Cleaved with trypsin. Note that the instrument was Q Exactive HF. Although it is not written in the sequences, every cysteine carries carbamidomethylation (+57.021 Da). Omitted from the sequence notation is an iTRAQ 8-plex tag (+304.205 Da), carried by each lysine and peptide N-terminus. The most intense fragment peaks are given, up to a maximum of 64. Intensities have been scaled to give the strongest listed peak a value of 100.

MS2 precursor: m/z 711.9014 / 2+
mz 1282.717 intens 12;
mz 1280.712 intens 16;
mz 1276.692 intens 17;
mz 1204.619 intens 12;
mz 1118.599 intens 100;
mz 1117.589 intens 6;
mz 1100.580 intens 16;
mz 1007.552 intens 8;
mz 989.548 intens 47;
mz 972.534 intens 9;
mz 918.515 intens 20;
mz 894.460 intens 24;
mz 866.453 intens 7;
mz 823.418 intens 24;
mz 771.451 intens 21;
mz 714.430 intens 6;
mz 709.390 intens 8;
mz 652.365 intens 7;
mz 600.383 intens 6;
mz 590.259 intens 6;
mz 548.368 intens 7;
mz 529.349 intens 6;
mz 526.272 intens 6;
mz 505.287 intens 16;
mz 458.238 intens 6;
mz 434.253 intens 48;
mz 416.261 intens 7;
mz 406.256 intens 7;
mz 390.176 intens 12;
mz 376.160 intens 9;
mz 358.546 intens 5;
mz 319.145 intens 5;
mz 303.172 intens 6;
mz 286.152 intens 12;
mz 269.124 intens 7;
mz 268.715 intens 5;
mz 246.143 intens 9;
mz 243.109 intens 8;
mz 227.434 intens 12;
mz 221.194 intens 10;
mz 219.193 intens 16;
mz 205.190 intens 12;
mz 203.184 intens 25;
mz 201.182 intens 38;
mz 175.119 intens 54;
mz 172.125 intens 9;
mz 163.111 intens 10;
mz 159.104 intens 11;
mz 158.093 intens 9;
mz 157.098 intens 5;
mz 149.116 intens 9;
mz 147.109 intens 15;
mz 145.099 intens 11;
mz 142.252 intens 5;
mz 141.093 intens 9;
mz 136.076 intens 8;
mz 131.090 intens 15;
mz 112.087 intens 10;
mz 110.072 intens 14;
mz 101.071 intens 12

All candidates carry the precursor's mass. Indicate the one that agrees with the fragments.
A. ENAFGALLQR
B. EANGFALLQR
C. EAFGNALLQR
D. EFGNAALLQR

Answer: C

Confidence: 0.99
Interpreted peaks: 101.071 imm Q, 112.087 imm R-NH3, 158.093 y1-NH3, 175.119 y1, 243.109 internal GNA, 286.152 y2-NH3, 303.172 y2, 390.176 internal AFGN, 406.256 a1, 416.261 y3, 434.253 b1, 505.287 b2, 529.349 y4, 600.383 y5, 652.365 b3, 709.390 b4, 714.430 y6, 771.451 y7, 823.418 b5, 894.460 b6, 918.515 y8, 972.534 y9-NH3, 989.548 y9, 1007.552 b7